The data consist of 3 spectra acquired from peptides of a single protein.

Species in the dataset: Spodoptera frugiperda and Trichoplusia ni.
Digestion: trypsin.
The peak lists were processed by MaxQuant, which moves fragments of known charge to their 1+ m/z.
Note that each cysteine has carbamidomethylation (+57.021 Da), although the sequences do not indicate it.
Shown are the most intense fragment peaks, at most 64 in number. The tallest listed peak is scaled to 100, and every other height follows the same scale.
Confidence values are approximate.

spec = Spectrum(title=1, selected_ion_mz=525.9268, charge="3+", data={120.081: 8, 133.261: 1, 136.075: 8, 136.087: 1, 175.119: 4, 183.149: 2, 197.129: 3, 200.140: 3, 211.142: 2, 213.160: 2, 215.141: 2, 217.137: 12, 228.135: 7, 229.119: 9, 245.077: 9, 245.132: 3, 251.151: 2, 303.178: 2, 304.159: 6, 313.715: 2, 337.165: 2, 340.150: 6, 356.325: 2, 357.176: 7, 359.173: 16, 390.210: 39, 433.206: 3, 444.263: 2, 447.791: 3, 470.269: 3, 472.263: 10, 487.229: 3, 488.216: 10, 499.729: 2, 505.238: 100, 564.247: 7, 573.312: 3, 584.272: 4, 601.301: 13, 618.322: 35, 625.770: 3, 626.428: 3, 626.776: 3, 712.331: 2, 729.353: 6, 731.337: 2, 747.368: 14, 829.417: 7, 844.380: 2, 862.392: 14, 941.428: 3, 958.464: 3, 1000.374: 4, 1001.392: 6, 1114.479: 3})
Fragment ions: 175.12 [y1+] | 303.18 [y2+] | 390.21 [y3+] | 505.24 [y4+] | 618.32 [y5+] | 747.37 [y6+] | 862.39 [y7+] | 245.13 [b2+] | 359.17 [b3+] | 472.26 [b4+] | 601.30 [b5+] | 829.42 [b7+] | 958.46 [b8+] | 487.23 [y4-H2O+] | 488.22 [y4-NH3+] | 729.35 [y6-H2O+] | 844.38 [y7-H2O+] | 584.27 [b5-NH3+] | 941.43 [b8-NH3+] | 217.14 [a2+] | 444.26 [a4+] | 573.31 [a5+] | 200.14 [int(LN-CO)] | 228.14 [int(LN)] | 229.12 [int(LD)] | 245.08 [int(DE)] | 357.18 [int(NLE)]
Sequence: MLNLELDEIDSQR, probability 0.99

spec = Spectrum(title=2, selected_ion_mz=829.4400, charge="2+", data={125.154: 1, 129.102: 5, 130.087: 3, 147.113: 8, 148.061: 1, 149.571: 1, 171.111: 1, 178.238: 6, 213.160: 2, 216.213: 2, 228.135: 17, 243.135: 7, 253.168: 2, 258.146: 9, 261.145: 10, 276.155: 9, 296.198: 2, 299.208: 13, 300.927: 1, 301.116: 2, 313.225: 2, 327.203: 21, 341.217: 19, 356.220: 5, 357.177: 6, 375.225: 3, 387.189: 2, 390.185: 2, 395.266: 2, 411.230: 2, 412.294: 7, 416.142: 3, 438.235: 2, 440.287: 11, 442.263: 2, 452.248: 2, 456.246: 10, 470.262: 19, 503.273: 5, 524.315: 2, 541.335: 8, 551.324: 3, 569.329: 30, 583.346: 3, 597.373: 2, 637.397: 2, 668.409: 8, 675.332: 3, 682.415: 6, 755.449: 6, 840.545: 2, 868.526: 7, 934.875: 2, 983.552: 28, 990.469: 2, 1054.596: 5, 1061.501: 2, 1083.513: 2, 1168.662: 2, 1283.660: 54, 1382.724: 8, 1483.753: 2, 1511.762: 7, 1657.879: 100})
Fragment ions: 147.11 [y1+] | 276.16 [y2+] | 375.23 [y3+] | 675.33 [y6+] | 990.47 [y9+] | 1061.50 [y10+] | 597.37 [b5+] | 668.41 [b6+] | 755.45 [b7+] | 868.53 [b8+] | 983.55 [b9+] | 1054.60 [b10+] | 1283.66 [b12+] | 1382.72 [b13+] | 1511.76 [b14+] | 129.10 [y1-H2O+] | 130.09 [y1-NH3+] | 258.15 [y2-H2O+] | 253.17 [b2-NH3+] | 1657.88 [precursor+] | 301.12 [int(DAN)] | 387.19 [int(ASID)] | 416.14 [int(DAND)]
Sequence: LRDVLASIDANDVEK, probability 0.99

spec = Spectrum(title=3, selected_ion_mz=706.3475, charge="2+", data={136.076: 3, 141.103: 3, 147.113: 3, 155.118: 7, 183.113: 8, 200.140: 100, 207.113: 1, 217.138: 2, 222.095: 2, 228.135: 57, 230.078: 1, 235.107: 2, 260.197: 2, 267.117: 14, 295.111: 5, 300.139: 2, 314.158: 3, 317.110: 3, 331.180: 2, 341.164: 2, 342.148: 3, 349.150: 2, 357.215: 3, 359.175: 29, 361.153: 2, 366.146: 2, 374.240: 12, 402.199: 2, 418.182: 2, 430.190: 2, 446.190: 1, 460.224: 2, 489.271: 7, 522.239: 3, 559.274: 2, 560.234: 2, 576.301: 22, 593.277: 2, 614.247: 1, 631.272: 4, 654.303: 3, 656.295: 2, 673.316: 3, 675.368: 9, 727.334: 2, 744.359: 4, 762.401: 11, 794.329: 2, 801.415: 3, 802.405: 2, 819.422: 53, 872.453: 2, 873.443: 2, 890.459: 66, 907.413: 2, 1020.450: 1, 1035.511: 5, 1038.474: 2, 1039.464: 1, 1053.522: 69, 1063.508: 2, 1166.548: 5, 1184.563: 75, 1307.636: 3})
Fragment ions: 147.11 [y1+] | 260.20 [y2+] | 374.24 [y3+] | 489.27 [y4+] | 576.30 [y5+] | 675.37 [y6+] | 762.40 [y7+] | 819.42 [y8+] | 890.46 [y9+] | 1053.52 [y10+] | 1184.56 [y11+] | 228.14 [b2+] | 359.18 [b3+] | 522.24 [b4+] | 593.28 [b5+] | 357.22 [y3-NH3+] | 559.27 [y5-NH3+] | 801.42 [y8-H2O+] | 872.45 [y9-H2O+] | 1035.51 [y10-H2O+] | 1166.55 [y11-H2O+] | 341.16 [b3-H2O+] | 342.15 [b3-NH3+] | 1020.45 [b10-H2O+] | 200.14 [a2+] | 331.18 [a3+] | 207.11 [int(YA-CO)] | 230.08 [int(DN)] | 235.11 [int(YA)] | 267.12 [int(MY-CO)] | 295.11 [int(MY)] | 317.11 [int(SDN)] | 366.15 [int(MYA)] | 136.08 [imm Y]
Sequence: NIMYAGSVSDNIK, probability 0.99

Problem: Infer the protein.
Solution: Uncharacterized protein LOC113495271 (LOC113495271, A0A7E5VN28, Trichoplusia ni).

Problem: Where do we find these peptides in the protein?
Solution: NIMYAGSVSDNIK (58-70), LRDVLASIDANDVEK (352-366), MLNLELDEIDSQR (410-422).

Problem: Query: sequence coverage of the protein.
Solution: 41 of 496 residues, which is 8%.